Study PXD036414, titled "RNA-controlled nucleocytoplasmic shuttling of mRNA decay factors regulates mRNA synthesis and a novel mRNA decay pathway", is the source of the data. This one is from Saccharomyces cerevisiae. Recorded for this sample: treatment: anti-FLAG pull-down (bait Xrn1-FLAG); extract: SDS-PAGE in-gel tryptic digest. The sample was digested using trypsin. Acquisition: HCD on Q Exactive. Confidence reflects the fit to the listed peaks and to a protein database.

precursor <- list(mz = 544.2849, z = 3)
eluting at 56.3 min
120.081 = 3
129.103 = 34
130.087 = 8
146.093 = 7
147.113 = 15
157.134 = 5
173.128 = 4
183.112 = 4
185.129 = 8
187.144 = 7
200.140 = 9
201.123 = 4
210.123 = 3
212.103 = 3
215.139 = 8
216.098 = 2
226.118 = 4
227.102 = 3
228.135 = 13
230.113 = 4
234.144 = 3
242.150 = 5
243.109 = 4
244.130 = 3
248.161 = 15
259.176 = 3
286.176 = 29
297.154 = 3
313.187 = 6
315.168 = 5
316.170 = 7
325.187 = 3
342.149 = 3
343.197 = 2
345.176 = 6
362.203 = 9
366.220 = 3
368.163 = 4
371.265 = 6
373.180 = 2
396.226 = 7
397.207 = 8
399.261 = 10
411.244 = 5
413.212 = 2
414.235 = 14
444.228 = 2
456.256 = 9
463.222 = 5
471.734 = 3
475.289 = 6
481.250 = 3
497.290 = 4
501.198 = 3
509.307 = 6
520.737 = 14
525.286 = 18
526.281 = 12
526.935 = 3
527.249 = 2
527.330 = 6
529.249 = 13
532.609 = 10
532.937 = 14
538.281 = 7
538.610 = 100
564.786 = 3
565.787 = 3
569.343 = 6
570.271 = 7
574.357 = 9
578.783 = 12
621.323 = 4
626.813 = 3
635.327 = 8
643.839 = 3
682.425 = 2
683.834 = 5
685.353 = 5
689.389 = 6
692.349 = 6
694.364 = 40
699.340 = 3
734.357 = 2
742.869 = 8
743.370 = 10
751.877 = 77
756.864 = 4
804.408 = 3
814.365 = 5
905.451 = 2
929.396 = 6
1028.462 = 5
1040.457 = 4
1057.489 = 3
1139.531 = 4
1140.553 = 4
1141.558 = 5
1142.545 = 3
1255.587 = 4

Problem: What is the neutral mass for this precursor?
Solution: Neutral mass: 1629.833 Da; formula: (m/z − 1.00728) × 3.

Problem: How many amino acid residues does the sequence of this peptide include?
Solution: Its length is 14 residues.

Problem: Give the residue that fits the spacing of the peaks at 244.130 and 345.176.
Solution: The observed gap, 101.046, agrees with the residue mass of threonine (T), 101.048.

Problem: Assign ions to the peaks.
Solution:
  147.113 y1 +K
  248.161 y2 +T
  362.203 y3 +N
  475.289 y4 +L
  574.357 y5 +V
  689.389 y6 +D
  804.408 y7 +D
  905.451 y8 +T
  565.787 y10++ +PQ
  643.839 y11++ +R
  694.364 y12++ +T
  751.877 y13++ +D
  244.130 b2 +KD
  345.176 b3 +T
  471.734 b8++
  1057.489 b9 +D
  529.249 b9++
  578.783 b10++ +V
  635.327 b11++ +L
  692.349 b12++ +N
  742.869 b13++ +T
  129.103 y1-H2O
  130.087 y1-NH3
  444.228 y8-H2O++
  685.353 y12-H2O++
  743.370 y13-NH3++
  226.118 b2-H2O
  227.102 b2-NH3
  463.222 b8-NH3++
  1040.457 b9-NH3
  520.737 b9-NH3++
  1139.531 b10-NH3
  570.271 b10-NH3++
  626.813 b11-NH3++
  683.834 b12-NH3++
  734.357 b13-NH3++
  538.281 precursor-H2O+++
  538.610 precursor-NH3+++
  200.140 int. LN-CO
  212.103 int. QT-H2O
  216.098 int. NT
  228.135 int. LN
  230.113 int. QT
  373.180 int. DTR

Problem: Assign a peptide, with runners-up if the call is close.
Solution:
- KDTRPQTDDVLNTK: 0.99